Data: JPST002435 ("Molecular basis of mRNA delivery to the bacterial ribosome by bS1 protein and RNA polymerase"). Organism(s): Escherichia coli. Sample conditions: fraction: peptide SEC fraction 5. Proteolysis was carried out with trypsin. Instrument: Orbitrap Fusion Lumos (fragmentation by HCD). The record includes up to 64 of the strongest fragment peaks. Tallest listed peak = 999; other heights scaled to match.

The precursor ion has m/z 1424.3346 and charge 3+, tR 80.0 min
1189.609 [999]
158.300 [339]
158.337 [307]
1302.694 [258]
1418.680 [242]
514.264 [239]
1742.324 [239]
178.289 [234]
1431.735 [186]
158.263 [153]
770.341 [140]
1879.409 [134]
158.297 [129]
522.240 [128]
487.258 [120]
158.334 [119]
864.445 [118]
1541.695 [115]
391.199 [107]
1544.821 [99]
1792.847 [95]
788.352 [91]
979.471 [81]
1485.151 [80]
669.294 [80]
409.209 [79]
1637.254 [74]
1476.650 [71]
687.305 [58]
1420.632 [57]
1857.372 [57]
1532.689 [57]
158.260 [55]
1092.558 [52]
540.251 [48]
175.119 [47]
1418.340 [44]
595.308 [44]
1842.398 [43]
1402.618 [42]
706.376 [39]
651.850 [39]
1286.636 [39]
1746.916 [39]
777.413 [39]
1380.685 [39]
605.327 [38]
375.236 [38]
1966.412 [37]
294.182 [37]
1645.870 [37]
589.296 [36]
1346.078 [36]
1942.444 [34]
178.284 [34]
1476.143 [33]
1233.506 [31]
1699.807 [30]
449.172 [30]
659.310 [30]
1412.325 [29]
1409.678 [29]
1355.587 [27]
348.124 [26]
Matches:
* EPISMETPIGDDE[-18.0106]DSHLGDFIEDTTLELPLDSATTESLR (20%)
* EPISMETPIGD[-18.0106]DEDSHLGDFIEDTTLELPLDSATTESLR (15%)
* EPISMETPIGDD[-18.0106]EDSHLGDFIEDTTLELPLDSATTESLR (15%)
* EPISMETPIGDDED[-18.0106]SHLGDFIEDTTLELPLDSATTESLR (15%)
Assignments (best match):
1189.609 [999] y11
158.300 [339] unknown
158.337 [307] unknown
1302.694 [258] y12
1418.680 [242] unknown
514.264 [239] unknown
1742.324 [239] y32++
178.289 [234] unknown
1431.735 [186] y13
158.263 [153] unknown
770.341 [140] b7-H2O
1879.409 [134] unknown
158.297 [129] unknown
522.240 [128] unknown
487.258 [120] unknown
158.334 [119] unknown
864.445 [118] y8
1541.695 [115] b28++
391.199 [107] unknown
1544.821 [99] y14
1792.847 [95] y33++
788.352 [91] b7
979.471 [81] y9
1485.151 [80] b27++
669.294 [80] b6-H2O
409.209 [79] b4-H2O
1637.254 [74] y30++
1476.650 [71] b27-H2O++ M+1
687.305 [58] b6
1420.632 [57] b26++
1857.372 [57] y34++
1532.689 [57] b28-H2O++
158.260 [55] unknown
1092.558 [52] y10
540.251 [48] b5-H2O
175.119 [47] y1
1418.340 [44] precursor-H2O+++
595.308 [44] y11++
1842.398 [43] unknown
1402.618 [42] unknown
706.376 [39] y6
651.850 [39] y12++
1286.636 [39] unknown
1746.916 [39] y16
777.413 [39] y7
1380.685 [39] y25++
605.327 [38] y5
375.236 [38] y3
1966.412 [37] y36++
294.182 [37] unknown
1645.870 [37] y15
589.296 [36] unknown
1346.078 [36] unknown
1942.444 [34] unknown
178.284 [34] unknown
1476.143 [33] b27-H2O++
1233.506 [31] unknown
1699.807 [30] unknown
449.172 [30] internal SMET
659.310 [30] a6
1412.325 [29] unknown
1409.678 [29] unknown
1355.587 [27] unknown
348.124 [26] internal SME